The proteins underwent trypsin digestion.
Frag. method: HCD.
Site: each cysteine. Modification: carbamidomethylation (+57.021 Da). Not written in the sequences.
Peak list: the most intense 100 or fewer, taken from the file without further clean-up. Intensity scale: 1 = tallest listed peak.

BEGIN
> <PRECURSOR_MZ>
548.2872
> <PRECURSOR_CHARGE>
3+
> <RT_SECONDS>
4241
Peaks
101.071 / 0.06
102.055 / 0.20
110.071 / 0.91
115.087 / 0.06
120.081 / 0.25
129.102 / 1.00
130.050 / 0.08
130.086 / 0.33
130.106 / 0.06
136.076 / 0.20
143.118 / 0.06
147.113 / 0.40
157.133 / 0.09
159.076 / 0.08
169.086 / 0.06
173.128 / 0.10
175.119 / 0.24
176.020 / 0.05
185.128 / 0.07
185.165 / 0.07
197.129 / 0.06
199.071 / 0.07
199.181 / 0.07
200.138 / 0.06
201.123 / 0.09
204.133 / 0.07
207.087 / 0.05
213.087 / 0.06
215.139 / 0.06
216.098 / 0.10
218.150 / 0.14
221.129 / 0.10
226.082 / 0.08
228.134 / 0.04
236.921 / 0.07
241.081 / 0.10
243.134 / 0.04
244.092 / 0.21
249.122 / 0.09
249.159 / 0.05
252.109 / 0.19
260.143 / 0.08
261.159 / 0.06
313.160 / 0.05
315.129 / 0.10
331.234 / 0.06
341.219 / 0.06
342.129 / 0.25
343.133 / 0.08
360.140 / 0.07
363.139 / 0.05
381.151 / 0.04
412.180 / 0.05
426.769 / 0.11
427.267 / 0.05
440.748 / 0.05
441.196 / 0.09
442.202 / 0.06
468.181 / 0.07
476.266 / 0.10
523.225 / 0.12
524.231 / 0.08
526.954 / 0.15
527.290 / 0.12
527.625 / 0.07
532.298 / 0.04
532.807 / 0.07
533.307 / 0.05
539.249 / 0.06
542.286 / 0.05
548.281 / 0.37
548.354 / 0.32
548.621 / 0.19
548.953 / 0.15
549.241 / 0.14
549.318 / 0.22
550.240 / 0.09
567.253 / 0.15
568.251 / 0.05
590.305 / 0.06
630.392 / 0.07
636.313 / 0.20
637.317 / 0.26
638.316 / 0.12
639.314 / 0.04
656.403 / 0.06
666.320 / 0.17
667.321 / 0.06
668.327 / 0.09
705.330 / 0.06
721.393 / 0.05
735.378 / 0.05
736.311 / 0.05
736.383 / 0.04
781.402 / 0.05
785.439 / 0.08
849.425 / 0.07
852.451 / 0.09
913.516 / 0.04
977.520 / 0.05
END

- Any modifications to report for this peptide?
  Yes, the peptide bears oxidation on M9.

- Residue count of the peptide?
  Residue count: 14.

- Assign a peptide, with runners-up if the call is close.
  HNESVVKEM[+15.9949]LELAK, almost certain

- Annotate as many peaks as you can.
  102.055: imm(E), 110.071: imm(H), 129.102: y1-H2O, 130.086: y1-NH3, 130.106: y1-H2O isotope, 147.113: y1, 200.138: y2-H2O, 201.123: y2-NH3, 218.150: y2, 226.082: b4-NH3++, 252.109: b2, 331.234: y3, 363.139: b3-H2O, 381.151: b3, 468.181: b4, 526.954: precursor-CH4SO+++, 527.290: precursor-CH4SO+++ isotope, 527.625: precursor-CH4SO+++ 2nd isotope, 542.286: precursor-H2O+++, 567.253: b5, 666.320: b6, 667.321: b6 isotope, 785.439: y7-CH4SO

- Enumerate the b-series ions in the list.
  b2, b3, b4, b5 and b6.

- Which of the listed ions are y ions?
  y1, y2 and y3.

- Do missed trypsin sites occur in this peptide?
  The sequence shows 1: after K7.